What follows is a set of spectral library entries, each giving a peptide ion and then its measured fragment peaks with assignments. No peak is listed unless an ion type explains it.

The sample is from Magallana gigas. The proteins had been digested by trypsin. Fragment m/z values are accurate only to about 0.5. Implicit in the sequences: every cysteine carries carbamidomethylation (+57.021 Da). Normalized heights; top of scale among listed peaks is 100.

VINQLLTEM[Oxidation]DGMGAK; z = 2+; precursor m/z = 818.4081
<peaks>
551.3,17 "b5-NH3"
568.3,32 "b5"
578.3,13 "y6"
664.4,14 "b6-NH3"
681.4,28 "b6"
703.4,17 "y13-H2O^2"
712.4,36 "y13^2"
725.2,35 "y7"
726.2,12 "y7+i"
764.5,15 "b7-H2O"
809.5,76 "precursor-H2O^2"
854.3,37 "y8"
955.3,100 "y9"
956.3,32 "y9+i"
1068.4,83 "y10"
1069.4,28 "y10+i"
1181.4,17 "y11"
1361.5,13 "b12"
1489.6,11 "b14"
</peaks>
Assignment confidence: fairly confident, 95%

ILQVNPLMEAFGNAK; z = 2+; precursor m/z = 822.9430
<peaks>
355.3,14 "b3"
389.4,7 "y4"
454.4,8 "b4"
536.3,8 "y5"
551.3,9 "b5-NH3"
568.4,18 "b5"
607.4,10 "y6"
701.1,23 "y13-H2O^2"
710.0,44 "y13^2"
736.4,14 "y7"
737.4,6 "y7+i"
761.5,8 "b7-NH3"
778.4,6 "b7"
814.1,11 "precursor-H2O^2"
867.5,13 "y8"
868.6,5 "y8+i"
909.6,6 "b8"
980.6,5 "y9"
1077.6,100 "y10"
1078.6,41 "y10+i"
1109.6,6 "b10"
1191.6,54 "y11"
1192.6,26 "y11+i"
1290.7,21 "y12"
1291.7,11 "y12+i"
1418.7,6 "y13"
</peaks>
Assignment confidence: confident, 99%

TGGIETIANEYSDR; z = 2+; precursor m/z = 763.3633
<peaks>
377.2,9 "y3"
458.3,8 "b5"
540.3,17 "y4"
559.3,7 "b6"
654.4,36 "b7-H2O"
655.5,11 "b7-H2O+i"
669.3,13 "y5"
672.4,16 "b7"
725.5,18 "b8-H2O"
743.5,12 "b8"
754.3,53 "precursor-H2O^2"
783.4,39 "y6"
784.4,13 "y6+i"
854.4,100 "y7"
855.4,32 "y7+i"
967.4,29 "y8"
986.4,8 "b10"
1068.5,35 "y9"
1069.5,13 "y9+i"
1197.5,29 "y10"
1198.5,13 "y10+i"
</peaks>
Assignment confidence: confident, 99%